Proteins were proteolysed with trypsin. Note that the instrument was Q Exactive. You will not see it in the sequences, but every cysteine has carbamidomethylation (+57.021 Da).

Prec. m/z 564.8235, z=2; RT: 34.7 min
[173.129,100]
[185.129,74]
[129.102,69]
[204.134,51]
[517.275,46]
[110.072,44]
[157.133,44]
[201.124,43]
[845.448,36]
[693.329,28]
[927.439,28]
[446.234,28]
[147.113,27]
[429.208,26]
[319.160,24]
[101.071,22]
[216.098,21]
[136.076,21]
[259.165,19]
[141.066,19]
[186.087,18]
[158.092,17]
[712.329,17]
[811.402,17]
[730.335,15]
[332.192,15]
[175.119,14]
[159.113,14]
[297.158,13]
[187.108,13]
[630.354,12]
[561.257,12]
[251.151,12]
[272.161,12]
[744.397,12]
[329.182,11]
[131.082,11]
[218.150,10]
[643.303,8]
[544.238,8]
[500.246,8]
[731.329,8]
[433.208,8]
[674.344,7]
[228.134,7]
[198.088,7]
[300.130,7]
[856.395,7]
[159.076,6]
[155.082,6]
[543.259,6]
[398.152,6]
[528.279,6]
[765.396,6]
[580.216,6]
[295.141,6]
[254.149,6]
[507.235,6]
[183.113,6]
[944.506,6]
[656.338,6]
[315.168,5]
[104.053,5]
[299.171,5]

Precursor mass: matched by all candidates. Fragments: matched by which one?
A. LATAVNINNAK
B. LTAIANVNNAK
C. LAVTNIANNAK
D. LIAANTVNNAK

Option C.

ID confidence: secure
Fragment assignments: y1-18 129.102; y1 147.113; a2 157.133; b2 185.129; y2-17 201.124; y2 218.150; int NIA 299.171; int ANN 300.130; y3-17 315.168; int TNI 329.182; y3 332.192; y4-17 429.208; y4 446.234; y5-17 500.246; y5 517.275; y6 630.354; y7 744.397; y8 845.448; y9 944.506
Probable co-eluting peptide: SIAYSVTACR/2 at m/z 564.28, with y1 175.119; b3 272.161; y4 507.235; y6 693.329; y7 856.395; y8 927.439